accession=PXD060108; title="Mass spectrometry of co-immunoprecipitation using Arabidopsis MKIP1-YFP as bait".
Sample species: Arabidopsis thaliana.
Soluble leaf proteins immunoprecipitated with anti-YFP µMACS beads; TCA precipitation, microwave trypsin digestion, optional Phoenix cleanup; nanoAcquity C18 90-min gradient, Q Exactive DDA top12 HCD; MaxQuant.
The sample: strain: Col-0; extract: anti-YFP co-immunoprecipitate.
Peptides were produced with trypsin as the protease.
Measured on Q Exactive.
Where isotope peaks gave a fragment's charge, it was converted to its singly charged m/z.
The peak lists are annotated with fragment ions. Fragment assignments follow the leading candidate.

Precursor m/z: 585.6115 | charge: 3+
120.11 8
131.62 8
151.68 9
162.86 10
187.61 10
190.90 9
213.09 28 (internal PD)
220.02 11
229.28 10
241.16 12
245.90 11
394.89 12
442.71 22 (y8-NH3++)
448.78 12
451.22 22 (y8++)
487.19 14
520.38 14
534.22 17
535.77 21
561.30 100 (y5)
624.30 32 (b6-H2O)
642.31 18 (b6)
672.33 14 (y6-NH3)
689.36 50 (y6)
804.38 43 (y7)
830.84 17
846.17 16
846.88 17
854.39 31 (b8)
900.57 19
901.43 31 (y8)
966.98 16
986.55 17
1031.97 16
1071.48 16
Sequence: EDKPTAPDPDQGESLR [0.90]
Chemical formula: C72H115N21O30 | Precursor error: +0.5 ppm | Cleavages seen: 5 of 15 | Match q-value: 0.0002 | Measured neutral mass: 1753.813 Da | Order not fixed by the main ion series: E1-A6, P7-D8, G12-R16